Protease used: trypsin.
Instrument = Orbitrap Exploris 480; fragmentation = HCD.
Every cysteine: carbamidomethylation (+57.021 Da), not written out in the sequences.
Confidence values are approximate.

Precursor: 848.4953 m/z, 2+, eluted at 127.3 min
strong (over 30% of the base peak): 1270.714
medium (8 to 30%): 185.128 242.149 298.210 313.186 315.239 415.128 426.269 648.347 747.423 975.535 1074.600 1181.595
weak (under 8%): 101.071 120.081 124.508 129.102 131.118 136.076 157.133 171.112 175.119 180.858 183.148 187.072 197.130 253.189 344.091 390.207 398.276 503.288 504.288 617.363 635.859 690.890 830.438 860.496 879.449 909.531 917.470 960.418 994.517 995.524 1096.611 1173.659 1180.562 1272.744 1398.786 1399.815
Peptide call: IALQPVVDIVATMVAR, probability 0.99
Modified residues: none
Formula: C76H134N20O21S
Theoretical neutral mass: 1694.9753 Da
Precursor error: +0.4 ppm
Intensity explained: 69%
Cleavages seen: 10 of 15
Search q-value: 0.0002
Measured neutral mass: 1694.976 Da
Peak assignments:
175.12  y1
648.35  y6
747.42  y7
860.50  y8
975.54  y9
1074.60  y10
1173.66  y11
1270.71  y12
635.86  y12++
1398.79  y13
185.13  b2
298.21  b3
426.27  b4
690.89  y13-H2O++
157.13  a2
398.28  a4
171.11  int(VA)
197.13  int(PV)
242.15  int(LQ)
313.19  int(ALQ)
101.07  imm. Q